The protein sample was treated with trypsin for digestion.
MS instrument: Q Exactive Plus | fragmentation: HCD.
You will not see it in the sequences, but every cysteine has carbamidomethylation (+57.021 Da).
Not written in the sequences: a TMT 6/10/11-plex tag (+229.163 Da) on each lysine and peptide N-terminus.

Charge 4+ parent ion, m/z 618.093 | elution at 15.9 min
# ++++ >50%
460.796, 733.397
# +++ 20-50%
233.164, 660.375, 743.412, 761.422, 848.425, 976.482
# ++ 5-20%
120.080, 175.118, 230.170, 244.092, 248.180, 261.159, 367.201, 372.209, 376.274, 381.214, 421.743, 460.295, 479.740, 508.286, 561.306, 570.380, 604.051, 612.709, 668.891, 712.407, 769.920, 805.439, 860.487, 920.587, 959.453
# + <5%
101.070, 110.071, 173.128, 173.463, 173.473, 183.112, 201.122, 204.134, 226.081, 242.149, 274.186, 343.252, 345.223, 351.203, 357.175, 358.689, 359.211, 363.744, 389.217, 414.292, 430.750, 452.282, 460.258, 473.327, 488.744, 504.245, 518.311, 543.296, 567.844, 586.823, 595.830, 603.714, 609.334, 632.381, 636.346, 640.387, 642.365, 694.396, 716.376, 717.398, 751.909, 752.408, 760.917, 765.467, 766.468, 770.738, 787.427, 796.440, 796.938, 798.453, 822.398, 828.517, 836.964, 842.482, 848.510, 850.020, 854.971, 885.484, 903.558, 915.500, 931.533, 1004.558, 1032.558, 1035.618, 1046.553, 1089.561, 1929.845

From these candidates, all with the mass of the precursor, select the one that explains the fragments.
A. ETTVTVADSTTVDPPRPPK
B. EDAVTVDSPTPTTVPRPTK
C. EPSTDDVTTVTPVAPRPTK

A, ETTVTVADSTTVDPPRPPK.

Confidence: 0.99
Annotated peaks: {"y6^2+": 460.796, "b5": 761.422, "b5-18": 743.412, "b4": 660.375, "y12^2+": 769.920, "b3": 561.306, "y13^2+": 805.439, "y11^2+": 712.407, "y10^2+": 668.891, "y6": 920.587, "b6": 860.487, "whole tag": 230.170, "y3": 570.380, "y1": 376.274, "y6-17^2+": 452.282, "int TV-28": 173.128, "b6-18": 842.482, "y7^2+": 518.311, "b3-18": 543.296, "y8^2+": 567.844, "b7": 931.533, "y13-18^2+ iso1": 796.938, "y12-18^2+": 760.917, "y13-18^2+": 796.440, "a4": 632.381, "b8": 1046.553, "b4-18": 642.365, "y14^2+": 854.971, "y6-17": 903.558, "int TV": 201.122, "y2": 473.327, "b2": 460.258, "b1": 359.211, "y4^2+": 363.744, "int TV-18": 183.112, "y7": 1035.618}